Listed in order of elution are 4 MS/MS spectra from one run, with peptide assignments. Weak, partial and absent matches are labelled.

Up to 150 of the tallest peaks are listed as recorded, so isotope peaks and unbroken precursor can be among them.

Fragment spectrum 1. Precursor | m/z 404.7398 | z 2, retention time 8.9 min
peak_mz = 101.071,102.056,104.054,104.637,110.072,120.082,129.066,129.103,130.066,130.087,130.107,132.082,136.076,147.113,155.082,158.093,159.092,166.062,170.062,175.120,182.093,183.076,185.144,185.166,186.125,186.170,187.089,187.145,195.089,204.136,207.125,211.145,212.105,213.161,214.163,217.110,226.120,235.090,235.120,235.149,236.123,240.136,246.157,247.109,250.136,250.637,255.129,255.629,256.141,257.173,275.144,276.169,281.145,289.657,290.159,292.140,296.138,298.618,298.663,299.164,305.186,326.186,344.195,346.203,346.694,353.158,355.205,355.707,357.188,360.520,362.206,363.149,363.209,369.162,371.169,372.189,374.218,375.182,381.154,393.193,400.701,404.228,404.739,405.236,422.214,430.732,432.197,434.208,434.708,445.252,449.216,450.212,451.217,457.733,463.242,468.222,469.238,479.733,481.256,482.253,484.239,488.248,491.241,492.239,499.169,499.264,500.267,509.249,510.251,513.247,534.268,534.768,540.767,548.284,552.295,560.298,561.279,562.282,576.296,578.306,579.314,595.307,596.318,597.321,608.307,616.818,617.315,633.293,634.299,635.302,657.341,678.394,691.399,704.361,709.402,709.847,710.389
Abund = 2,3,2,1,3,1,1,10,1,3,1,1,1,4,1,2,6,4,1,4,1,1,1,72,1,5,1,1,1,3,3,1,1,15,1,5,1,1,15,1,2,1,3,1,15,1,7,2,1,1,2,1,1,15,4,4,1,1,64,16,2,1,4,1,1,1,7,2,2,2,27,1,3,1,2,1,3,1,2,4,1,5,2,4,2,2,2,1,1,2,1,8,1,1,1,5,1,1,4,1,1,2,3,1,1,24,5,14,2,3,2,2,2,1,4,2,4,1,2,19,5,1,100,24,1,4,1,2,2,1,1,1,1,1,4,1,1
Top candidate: VLPHGTGK, firm
Chemical formula: C36H61N11O10
Calculated monoisotopic mass: 807.4603 Da
Error: +5.9 ppm
Bond coverage: 7 of 7
Protein's organism: Acididesulfobacillus acetoxydans
Order not shown by the fragments: none
Labelled peaks: 110.07 (immonium H) | 129.10 (y1-18) | 130.09 (y1-17) | 130.11 (y1-18 isotope) | 147.11 (y1) | 185.17 (a2) | 186.13 (y2-18) | 186.17 (a2 isotope) | 195.09 (internal HG) | 204.14 (y2) | 207.13 (internal PH-28) | 211.15 (internal LP) | 213.16 (b2) | 214.16 (b2 isotope) | 235.12 (internal PH) | 236.12 (internal PH isotope) | 250.14 (y5(2+)) | 250.64 (y5(2+) isotope) | 289.66 (y6-18(2+)) | 290.16 (y6-18(2+) isotope) | 292.14 (internal PHG) | 296.14 (internal HGT) | 298.66 (y6(2+)) | 299.16 (y6(2+) isotope) | 305.19 (y3) | 344.20 (y4-18) | 346.20 (y7-18(2+)) | 346.69 (y7-17(2+)) | 353.16 (internal HGTG) | 355.21 (y7(2+)) | 355.71 (y7(2+) isotope) | 362.21 (y4) | 363.21 (y4 isotope) | 393.19 (internal PHGT) | 404.74 (precursor(2+)) | 450.21 (internal PHGTG) | 451.22 (internal PHGTG isotope) | 481.26 (y5-18) | 499.26 (y5) | 500.27 (y5 isotope) | 578.31 (y6-18) | 579.31 (y6-18 isotope) | 596.32 (y6) | 597.32 (y6 isotope) | 691.40 (y7-18) | 709.40 (y7)

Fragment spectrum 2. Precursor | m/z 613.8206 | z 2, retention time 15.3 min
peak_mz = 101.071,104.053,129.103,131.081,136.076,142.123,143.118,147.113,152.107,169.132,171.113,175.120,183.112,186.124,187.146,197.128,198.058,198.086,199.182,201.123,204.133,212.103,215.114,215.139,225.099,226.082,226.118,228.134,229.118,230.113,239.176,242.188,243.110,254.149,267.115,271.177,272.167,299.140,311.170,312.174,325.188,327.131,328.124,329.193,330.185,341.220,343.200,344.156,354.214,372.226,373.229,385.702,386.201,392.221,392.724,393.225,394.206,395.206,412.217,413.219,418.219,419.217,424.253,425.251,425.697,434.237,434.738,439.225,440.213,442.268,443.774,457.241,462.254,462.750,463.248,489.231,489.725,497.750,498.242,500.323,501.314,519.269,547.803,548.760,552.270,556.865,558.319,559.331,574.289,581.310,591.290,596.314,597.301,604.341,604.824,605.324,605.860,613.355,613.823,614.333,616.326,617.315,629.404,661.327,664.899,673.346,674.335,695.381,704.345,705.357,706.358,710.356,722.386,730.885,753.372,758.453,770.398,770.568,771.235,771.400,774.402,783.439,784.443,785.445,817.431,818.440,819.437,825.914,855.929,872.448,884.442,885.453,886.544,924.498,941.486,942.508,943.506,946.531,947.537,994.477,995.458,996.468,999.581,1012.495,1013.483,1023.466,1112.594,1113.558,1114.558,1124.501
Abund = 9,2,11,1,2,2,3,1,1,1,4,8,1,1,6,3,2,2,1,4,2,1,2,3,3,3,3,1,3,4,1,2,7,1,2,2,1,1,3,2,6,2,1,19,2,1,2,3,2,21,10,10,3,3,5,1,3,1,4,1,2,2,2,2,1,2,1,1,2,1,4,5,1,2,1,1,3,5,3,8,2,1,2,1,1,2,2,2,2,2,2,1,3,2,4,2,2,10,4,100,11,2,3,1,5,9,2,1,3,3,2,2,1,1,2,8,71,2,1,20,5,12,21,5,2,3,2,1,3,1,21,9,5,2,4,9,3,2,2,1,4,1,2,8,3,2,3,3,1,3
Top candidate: LTQNPGPTGWR, firm
Chemical formula: C54H83N17O16
Calculated monoisotopic mass: 1225.6204 Da
Error: +5.1 ppm
Bond coverage: 9 of 10
Protein's organism: Acididesulfobacillus acetoxydans
Order not shown by the fragments: G9-W10
Labelled peaks: 101.07 (immonium Q) | 175.12 (y1) | 187.15 (a2) | 197.13 (b2-18) | 215.14 (b2) | 325.19 (b3-18) | 343.20 (b3) | 344.16 (internal TQN) | 385.70 (y7(2+)) | 386.20 (y7(2+) isotope) | 418.22 (y3) | 439.23 (b4-18) | 440.21 (b4-17) | 457.24 (b4) | 497.75 (y9-18(2+)) | 498.24 (y9-17(2+)) | 519.27 (y4) | 548.76 (y10-17(2+)) | 604.82 (precursor-18(2+)) | 605.32 (precursor-18(2+) isotope) | 613.82 (precursor(2+)) | 616.33 (y5) | 673.35 (y6) | 753.37 (y7-17) | 770.40 (y7) | 771.40 (y7 isotope) | 884.44 (y8) | 885.45 (y8 isotope) | 994.48 (y9-18) | 995.46 (y9-17) | 996.47 (y9-17 isotope) | 1012.50 (y9) | 1113.56 (y10) | 1114.56 (y10 isotope)

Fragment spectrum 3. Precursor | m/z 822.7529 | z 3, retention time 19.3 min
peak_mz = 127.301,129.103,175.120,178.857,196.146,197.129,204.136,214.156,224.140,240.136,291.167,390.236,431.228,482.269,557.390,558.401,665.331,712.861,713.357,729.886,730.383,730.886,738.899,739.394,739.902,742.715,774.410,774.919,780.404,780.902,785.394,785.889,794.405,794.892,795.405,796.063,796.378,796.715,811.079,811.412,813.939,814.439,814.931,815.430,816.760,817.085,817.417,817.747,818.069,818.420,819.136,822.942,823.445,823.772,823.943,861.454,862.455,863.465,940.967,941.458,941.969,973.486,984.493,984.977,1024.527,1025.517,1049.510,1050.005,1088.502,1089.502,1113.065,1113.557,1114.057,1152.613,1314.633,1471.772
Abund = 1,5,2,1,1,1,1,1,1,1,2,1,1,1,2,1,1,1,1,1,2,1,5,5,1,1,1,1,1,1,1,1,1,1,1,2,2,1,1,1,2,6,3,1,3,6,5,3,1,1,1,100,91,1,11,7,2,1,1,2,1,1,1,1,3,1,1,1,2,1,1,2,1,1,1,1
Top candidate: QLKESPW[Oxidation]ASAAEKYPVGSMVSGK, fair / QLKESP[Oxidation]WASAAEKYPVGSMVSGK, speculative
Localization is not certain.
Labelled peaks for the leading candidate: 129.10 (y1-18) | 197.13 (internal PV) | 204.14 (y2) | 214.16 (a2) | 224.14 (b2-18) | 291.17 (y3) | 390.24 (y4) | 431.23 (y9(2+)) | 482.27 (b4-17) | 665.33 (y7) | 712.86 (b13-18(2+)) | 713.36 (b13-17(2+)) | 794.41 (b14-18(2+)) | 794.89 (b14-17(2+)) | 816.76 (precursor-18(3+)) | 817.09 (precursor-17(3+)) | 817.42 (precursor-17(3+) isotope) | 817.75 (precursor-17(3+) 2nd isotope) | 861.45 (y9) | 862.46 (y9 isotope) | 863.47 (y9 2nd isotope) | 940.97 (y18(2+)) | 973.49 (b18(2+)) | 984.49 (y19(2+)) | 1024.53 (y10) | 1025.52 (b9-18) | 1113.07 (y21(2+)) | 1113.56 (y21(2+) isotope) | 1114.06 (y21(2+) 2nd isotope) | 1152.61 (y11) | 1314.63 (b12)

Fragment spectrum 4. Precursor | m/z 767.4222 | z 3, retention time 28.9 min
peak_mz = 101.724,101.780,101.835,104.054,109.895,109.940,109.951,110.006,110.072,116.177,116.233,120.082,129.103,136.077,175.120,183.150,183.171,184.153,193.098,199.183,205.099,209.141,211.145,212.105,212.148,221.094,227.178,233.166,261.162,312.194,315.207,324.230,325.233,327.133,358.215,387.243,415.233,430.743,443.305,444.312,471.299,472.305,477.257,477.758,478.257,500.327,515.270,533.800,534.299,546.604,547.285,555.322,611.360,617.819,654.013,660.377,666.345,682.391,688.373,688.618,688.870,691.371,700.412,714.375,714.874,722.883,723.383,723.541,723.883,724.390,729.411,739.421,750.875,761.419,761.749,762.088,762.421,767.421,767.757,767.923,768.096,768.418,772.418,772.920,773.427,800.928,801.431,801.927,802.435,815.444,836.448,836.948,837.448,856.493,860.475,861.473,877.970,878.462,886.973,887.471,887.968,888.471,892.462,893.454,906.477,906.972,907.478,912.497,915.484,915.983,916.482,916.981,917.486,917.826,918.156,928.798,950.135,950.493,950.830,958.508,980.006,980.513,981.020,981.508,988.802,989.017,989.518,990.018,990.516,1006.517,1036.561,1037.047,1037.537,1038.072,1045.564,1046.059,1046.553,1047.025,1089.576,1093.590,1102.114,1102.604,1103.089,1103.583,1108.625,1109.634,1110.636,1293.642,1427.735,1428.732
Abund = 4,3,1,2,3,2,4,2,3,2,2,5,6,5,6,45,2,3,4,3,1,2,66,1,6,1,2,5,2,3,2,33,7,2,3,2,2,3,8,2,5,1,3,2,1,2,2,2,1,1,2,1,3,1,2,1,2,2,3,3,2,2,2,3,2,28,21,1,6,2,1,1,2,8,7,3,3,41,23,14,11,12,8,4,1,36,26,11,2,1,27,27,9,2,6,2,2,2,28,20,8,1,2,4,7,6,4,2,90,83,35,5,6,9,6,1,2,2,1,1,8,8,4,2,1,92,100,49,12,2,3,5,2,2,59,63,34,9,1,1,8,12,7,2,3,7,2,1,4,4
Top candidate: PLLFGTAGVPLSATDRSSQGGIR, firm
Chemical formula: C100H166N30O32
Calculated monoisotopic mass: 2299.2284 Da
Error: +7.1 ppm
Bond coverage: 11 of 22
Protein's organism: Acididesulfobacillus acetoxydans
Order not shown by the fragments: P1-L2, P10-L11, S12-D15, R16-I22
Labelled peaks: 120.08 (immonium F) | 175.12 (y1) | 183.15 (a2) | 184.15 (a2 isotope) | 199.18 (internal LL-28) | 205.10 (internal FG) | 211.15 (b2) | 212.15 (b2 isotope) | 227.18 (internal LL) | 233.17 (internal LF-28) | 261.16 (internal LF) | 324.23 (b3) | 325.23 (b3 isotope) | 430.74 (y8(2+)) | 443.31 (a4) | 444.31 (a4 isotope) | 471.30 (b4) | 472.31 (b4 isotope) | 611.36 (b6-18) | 617.82 (y12(2+)) | 682.39 (b7-18) | 700.41 (b7) | 714.38 (y14-17(2+)) | 714.87 (y14-17(2+) isotope) | 722.88 (y14(2+)) | 723.38 (y14(2+) isotope) | 723.88 (y14(2+) 2nd isotope) | 724.39 (y14(2+) 3rd isotope) | 739.42 (b8-18) | 761.42 (precursor-18(3+)) | 761.75 (precursor-18(3+) isotope) | 762.09 (precursor-18(3+) 2nd isotope) | 762.42 (precursor-18(3+) 3rd isotope) | 767.42 (precursor(3+)) | 767.76 (precursor(3+) isotope) | 768.10 (precursor(3+) 2nd isotope) | 772.42 (y15(2+)) | 772.92 (y15(2+) isotope) | 773.43 (y15(2+) 2nd isotope) | 800.93 (y16(2+)) | 801.43 (y16(2+) isotope) | 801.93 (y16(2+) 2nd isotope) | 802.44 (y16(2+) 3rd isotope) | 836.45 (y17(2+)) | 836.95 (y17(2+) isotope) | 837.45 (y17(2+) 2nd isotope) | 856.49 (b9) | 860.48 (y8) | 861.47 (y8 isotope) | 877.97 (y18-18(2+)) | 886.97 (y18(2+)) | 887.47 (y18(2+) isotope) | 887.97 (y18(2+) 2nd isotope) | 888.47 (y18(2+) 3rd isotope) | 906.48 (y19-18(2+)) | 906.97 (y19-18(2+) isotope) | 907.48 (y19-18(2+) 2nd isotope) | 915.48 (y19(2+)) | 915.98 (y19(2+) isotope) | 916.48 (y19(2+) 2nd isotope) | 916.98 (y19(2+) 3rd isotope) | 980.01 (y20-18(2+)) | 980.51 (y20-18(2+) isotope) | 981.02 (y20-18(2+) 2nd isotope) | 989.02 (y20(2+)) | 989.52 (y20(2+) isotope) | 990.02 (y20(2+) 2nd isotope) | 990.52 (y20(2+) 3rd isotope) | 1036.56 (y21-18(2+)) | 1037.05 (y21-17(2+)) | 1045.56 (y21(2+)) | 1046.06 (y21(2+) isotope) | 1046.55 (y21(2+) 2nd isotope) | 1093.59 (y22-17(2+)) | 1427.74 (y14-17) | 1428.73 (y14-17 isotope)

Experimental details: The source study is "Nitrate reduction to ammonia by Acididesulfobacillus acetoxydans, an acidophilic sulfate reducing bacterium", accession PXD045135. The material is from Acididesulfobacillus acetoxydans. The sample: strain: DSM 29876; material: cells; medium: anoxic basal medium with glycerol and yeast extract; time: mid-exponential phase; treatment: sulfate as electron acceptor (20 mM sulfate). Enzymatic digestion was performed using trypsin. Spectra were acquired by HCD fragmentation; the instrument was Orbitrap Exploris 480.